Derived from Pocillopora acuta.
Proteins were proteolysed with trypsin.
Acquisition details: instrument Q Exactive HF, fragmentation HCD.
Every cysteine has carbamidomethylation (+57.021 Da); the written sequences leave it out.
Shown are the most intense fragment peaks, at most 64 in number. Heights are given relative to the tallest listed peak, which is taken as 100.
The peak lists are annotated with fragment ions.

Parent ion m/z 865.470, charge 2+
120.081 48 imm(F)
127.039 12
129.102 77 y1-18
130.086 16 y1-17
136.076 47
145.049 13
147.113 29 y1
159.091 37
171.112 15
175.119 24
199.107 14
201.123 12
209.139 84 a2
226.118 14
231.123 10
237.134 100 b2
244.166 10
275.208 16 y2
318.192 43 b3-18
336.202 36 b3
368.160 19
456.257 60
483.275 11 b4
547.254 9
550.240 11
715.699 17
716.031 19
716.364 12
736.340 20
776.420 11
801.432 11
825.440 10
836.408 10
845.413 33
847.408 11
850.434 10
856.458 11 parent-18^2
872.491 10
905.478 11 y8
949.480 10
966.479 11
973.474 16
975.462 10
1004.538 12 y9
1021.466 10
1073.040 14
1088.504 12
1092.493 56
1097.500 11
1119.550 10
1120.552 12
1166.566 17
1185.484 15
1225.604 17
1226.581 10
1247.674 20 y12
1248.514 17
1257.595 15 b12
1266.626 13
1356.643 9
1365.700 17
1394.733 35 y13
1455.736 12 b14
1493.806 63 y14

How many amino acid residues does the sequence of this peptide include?
Peptide length = 16 residues.

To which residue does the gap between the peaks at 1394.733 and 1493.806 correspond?
With a residue mass of 99.068, valine (V) matches the gap of 99.073.

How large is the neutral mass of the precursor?
1728.925 Da; that is (m/z − 1.00728) times 2.

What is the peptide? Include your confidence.
  HVVFGSVVEGMDVVKK [confident]

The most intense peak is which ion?
m/z 237.134 is due to b2, that is, the first 2 residues (HV), charge 1+.

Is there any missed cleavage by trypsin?
Yes, 1; the enzyme did not cut after K15.